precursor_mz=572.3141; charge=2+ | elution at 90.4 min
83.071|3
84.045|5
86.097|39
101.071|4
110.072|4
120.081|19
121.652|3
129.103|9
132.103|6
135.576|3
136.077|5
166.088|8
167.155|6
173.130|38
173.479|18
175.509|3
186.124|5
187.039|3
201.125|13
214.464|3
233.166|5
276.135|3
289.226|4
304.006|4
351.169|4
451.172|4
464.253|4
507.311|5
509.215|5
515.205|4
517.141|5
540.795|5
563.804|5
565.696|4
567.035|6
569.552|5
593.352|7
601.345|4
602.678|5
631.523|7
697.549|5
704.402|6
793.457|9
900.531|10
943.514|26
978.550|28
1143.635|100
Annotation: Q-17 immonium = 84.045; L/I immonium = 86.097; Q immonium = 101.071; F immonium = 120.081; y1 = 166.088; a2 = 173.130; internal-GK = 186.124; b2 = 201.125; y2-18 = 276.135; y3 = 351.169; y4 = 464.253; precursor-17^2 = 563.804; y8 = 943.514; b9 = 978.550; precursor = 1143.635
Suggested sequence: SLGKFFIGQF [probable, 90%]
Molecular formula: C57H82N12O13
Precursor mass error: +1.1 ppm
Explained intensity: 63%
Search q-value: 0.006
Protein match: DNA mismatch repair protein Msh6 (MSH6, P52701)
Neutral mass: 1142.614 Da
Stretches of unproven order: S1-L2, G3-F6, G8-Q9

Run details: The sample originates from Homo sapiens. Recorded for this sample: run type: fraction series; strain: SK-N-MC expressing HLA-A*02:01; material: cells; health: Ewing sarcoma; treatment: untreated; extract: HLA class I peptides (bb7.2 immunoprecipitation); fraction: 9. Protease: none. Analysis was carried out on Orbitrap Fusion.